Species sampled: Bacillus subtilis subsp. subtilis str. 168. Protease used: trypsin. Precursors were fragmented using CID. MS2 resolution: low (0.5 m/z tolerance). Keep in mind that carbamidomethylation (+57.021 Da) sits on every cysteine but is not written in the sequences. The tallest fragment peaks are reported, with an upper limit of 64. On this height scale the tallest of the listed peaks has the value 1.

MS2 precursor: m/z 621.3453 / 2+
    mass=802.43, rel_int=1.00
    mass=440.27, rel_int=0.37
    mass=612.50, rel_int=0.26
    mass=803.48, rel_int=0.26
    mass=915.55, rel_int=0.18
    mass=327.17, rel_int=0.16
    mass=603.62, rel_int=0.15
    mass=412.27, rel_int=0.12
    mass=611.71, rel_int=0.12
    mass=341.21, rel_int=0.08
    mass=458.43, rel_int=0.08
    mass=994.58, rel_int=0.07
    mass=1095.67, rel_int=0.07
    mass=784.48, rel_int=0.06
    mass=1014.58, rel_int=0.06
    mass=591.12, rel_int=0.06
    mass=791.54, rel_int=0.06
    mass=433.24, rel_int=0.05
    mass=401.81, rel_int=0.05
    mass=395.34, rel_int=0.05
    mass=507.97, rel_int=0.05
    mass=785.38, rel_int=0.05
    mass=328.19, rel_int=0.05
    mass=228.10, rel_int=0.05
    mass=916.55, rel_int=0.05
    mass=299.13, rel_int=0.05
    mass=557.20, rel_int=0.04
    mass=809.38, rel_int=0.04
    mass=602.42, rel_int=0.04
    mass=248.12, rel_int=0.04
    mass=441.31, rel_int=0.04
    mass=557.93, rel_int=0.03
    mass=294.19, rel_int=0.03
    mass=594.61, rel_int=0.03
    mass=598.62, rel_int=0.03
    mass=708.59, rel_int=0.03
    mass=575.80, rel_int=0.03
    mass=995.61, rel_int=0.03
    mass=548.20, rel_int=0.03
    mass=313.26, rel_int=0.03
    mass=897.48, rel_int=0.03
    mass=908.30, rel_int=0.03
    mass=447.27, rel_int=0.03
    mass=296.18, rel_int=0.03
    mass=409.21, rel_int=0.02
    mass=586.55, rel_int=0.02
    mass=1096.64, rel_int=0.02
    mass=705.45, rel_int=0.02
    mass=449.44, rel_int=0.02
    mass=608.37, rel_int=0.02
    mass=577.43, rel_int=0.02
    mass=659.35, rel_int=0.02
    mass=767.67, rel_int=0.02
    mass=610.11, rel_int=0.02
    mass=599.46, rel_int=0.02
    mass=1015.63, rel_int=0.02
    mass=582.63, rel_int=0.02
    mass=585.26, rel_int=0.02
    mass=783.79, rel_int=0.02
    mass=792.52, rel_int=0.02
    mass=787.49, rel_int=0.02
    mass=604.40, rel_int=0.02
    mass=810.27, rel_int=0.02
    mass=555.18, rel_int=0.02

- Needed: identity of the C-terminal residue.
  That is glutamine (Q).

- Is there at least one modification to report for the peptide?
  No.

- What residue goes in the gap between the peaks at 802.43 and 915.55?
  Observed 113.12, residue mass 113.08, matched to leucine or isoleucine (L/I).

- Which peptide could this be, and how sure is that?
  GAVVLPNGTGKTQ (prob. 0.99)

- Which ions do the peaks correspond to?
  y2 = 248.12, y4 = 433.24, y6++ = 296.18, y7 = 705.45, y8 = 802.43, y8++ = 401.81, y9 = 915.55, y9++ = 458.43, y10 = 1014.58, b3 = 228.10, b4 = 327.17, b5 = 440.27, b9 = 809.38, b11 = 994.58, y8-H2O = 784.48, y9-H2O = 897.48, b9-H2O = 791.54, a4 = 299.13, a5 = 412.27, p-H2O++ = 612.50, b5 13C = 441.31, y8 13C = 803.48, b9 13C = 810.27, y9 13C = 916.55, b11 13C = 995.61, y10 13C = 1015.63

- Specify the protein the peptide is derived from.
  Large ribosomal subunit protein uL1 (rplA, Q06797), residues 61 to 73.

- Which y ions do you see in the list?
  y2, y4, y6, y7, y8, y9 and y10.

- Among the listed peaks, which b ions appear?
  b3, b4, b5, b9 and b11.

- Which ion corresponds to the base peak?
  m/z: 802.43 | Ion: y8 | Description: the last 8 residues (PNGTGKTQ), charge 1+